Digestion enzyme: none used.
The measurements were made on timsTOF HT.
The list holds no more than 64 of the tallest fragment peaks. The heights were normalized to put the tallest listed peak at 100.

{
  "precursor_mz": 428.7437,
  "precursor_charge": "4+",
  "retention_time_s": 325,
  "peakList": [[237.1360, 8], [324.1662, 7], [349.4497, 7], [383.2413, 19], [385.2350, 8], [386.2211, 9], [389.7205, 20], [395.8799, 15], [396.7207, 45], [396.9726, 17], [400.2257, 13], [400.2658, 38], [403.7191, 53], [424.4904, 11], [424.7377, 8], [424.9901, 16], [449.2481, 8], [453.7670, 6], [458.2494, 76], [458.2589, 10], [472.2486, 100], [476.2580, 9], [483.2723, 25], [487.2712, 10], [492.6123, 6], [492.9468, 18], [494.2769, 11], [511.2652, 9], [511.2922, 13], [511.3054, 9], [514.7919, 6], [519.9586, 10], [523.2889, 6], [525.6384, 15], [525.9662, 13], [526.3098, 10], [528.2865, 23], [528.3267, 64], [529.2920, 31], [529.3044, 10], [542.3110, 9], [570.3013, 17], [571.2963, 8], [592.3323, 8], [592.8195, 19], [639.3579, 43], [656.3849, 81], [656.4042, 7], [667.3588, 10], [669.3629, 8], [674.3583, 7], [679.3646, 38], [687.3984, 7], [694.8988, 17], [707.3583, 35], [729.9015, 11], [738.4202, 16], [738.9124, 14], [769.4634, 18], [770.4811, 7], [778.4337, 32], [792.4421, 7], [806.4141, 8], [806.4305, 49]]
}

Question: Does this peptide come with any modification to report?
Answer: No, there is none to report.

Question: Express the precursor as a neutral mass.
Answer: Subtract 1.00728 from the m/z and multiply the result by 4: 1710.946 Da.

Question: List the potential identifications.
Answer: HVSPRTQHIQQPRK
Reliability: confident

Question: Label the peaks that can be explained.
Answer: y3+ 400.2658, y4+ 528.3267, y5+ 656.3849, y6+ 769.4634, y6++ 385.2350, y7++ 453.7670, y11++ 694.8988, y12++ 738.4202, y12+++ 492.6123, y13+++ 525.6384, b2+ 237.1360, b3+ 324.1662, b7+ 806.4305, b7++ 403.7191, b8++ 472.2486, b10++ 592.8195, y3-NH3+ 383.2413, y4-NH3+ 511.2922, y5-NH3+ 639.3579, y12-NH3++ 729.9015, a7+ 778.4337, parent-NH3++++ 424.4904, internal PRTQ 483.2723, parent-NH3++++ M+1 424.7377, parent-NH3++++ M+2 424.9901